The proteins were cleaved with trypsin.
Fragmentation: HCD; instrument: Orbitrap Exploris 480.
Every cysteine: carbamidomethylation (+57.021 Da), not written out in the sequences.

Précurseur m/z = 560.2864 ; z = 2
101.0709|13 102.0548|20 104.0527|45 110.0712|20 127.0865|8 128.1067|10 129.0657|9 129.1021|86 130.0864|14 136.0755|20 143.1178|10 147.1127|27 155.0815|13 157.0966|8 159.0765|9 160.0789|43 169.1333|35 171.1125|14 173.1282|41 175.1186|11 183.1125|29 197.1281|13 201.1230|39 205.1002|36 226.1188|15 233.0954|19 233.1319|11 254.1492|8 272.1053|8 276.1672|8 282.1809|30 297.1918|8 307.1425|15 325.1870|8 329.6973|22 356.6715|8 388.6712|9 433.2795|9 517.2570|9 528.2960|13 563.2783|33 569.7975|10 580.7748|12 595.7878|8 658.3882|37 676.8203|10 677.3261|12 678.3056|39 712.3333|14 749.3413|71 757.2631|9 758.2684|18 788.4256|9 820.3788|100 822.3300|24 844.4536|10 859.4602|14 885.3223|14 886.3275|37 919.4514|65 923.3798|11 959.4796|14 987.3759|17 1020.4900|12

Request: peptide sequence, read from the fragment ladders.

Precursor at m/z 560.2864 and 2+, hence neutral mass 1118.558 Da.

Take water plus a proton (19.018) as the start and read the y series from the C-terminus:
y1 175.1186: +156.1008 = R
y2 276.1672: +101.0486 = T
y 563.2783: +287.1111 = a gap (could be T + W, in either order)
y 678.3056: +115.0273 = D
y 749.3413: +71.0357 = A
y 820.3788: +71.0375 = A
y 919.4514: +99.0726 = V
y 1020.4900: +101.0386 = T
Subtracting the last y ion from MH+: 99.08 = V

Sequence with mass gaps: VTVAAD[gap 287.1111]TR.

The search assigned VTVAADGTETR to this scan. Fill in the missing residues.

GTE weighs 287.112, for the gap of 287.1111.
Whole peptide: calculated 1118.557 Da, measured 1118.558.

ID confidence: 99%
Fragment ions:
820.3788: y8
749.3413: y7
919.4514: y9
173.1282: a2
678.3056: y6
201.1230: b2
563.2783: y5
282.1809: b3-H2O
183.1125: b2-H2O
102.0548: immonium E
1020.4900: y10
175.1186: y1
276.1672: y2